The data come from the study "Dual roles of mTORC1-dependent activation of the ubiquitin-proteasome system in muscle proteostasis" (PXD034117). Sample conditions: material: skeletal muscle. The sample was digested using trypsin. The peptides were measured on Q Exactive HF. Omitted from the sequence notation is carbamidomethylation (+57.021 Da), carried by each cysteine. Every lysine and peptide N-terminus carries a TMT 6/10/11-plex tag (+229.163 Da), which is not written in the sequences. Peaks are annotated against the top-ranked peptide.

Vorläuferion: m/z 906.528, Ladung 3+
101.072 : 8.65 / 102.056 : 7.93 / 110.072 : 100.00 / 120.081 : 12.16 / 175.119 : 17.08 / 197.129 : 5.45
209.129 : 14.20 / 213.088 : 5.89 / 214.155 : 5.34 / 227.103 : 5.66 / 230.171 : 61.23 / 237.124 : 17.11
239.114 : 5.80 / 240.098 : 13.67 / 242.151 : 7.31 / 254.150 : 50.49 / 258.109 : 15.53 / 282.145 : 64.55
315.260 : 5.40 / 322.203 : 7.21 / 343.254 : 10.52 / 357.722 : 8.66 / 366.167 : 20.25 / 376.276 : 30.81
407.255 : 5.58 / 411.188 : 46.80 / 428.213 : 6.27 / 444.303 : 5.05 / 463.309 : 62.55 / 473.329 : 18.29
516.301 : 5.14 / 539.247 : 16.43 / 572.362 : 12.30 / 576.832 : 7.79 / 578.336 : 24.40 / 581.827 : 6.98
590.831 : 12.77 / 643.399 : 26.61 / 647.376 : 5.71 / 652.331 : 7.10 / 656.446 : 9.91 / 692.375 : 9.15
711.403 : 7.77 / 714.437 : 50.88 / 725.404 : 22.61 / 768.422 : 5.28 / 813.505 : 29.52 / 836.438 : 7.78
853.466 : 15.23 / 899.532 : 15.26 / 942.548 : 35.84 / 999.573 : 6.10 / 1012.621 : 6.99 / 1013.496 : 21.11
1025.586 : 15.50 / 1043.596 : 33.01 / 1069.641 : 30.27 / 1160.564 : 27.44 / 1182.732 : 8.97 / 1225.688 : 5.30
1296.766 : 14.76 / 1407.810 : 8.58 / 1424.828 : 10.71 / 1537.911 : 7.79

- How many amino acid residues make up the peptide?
  24 amino acid residues.

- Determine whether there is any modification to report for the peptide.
  Negative.

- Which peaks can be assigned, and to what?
  y1 at 175.119; y6 at 656.446; y9 at 899.532; y10 at 1012.621; y11 at 1069.641; y12 at 1182.732; y13 at 1296.766; y14 at 1424.828; y15 at 1537.911; b1 at 343.254; b2 at 444.303; b3 at 572.362; b4 at 643.399; b5 at 714.437; b6 at 813.505; b7 at 942.548; b8 at 1043.596; b9++ at 590.831; b10++ at 647.376; b11++ at 711.403; b12++ at 768.422; y14-NH3 at 1407.810; b8-H2O at 1025.586; b9-H2O++ at 581.827; a1 at 315.260; int. LQ-CO at 214.155; int. TH at 239.114; int. LQ at 242.151; immonium Q at 101.072; immonium E at 102.056; immonium H at 110.072; cleaved tag at 230.171

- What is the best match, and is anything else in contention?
  LTQAAVETHLQNLGLGGELLLAAR
Certainty: confident, 99%

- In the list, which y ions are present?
  y1, y6, y9, y10, y11, y12, y13, y14 and y15.

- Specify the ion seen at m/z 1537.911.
  m/z 1537.911 is y15: the last 15 residues (LQNLGLGGELLLAAR), charge 1+.

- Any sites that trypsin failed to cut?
  No site was missed.

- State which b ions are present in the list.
  b1, b2, b3, b4, b5, b6, b7, b8, b9, b10, b11 and b12.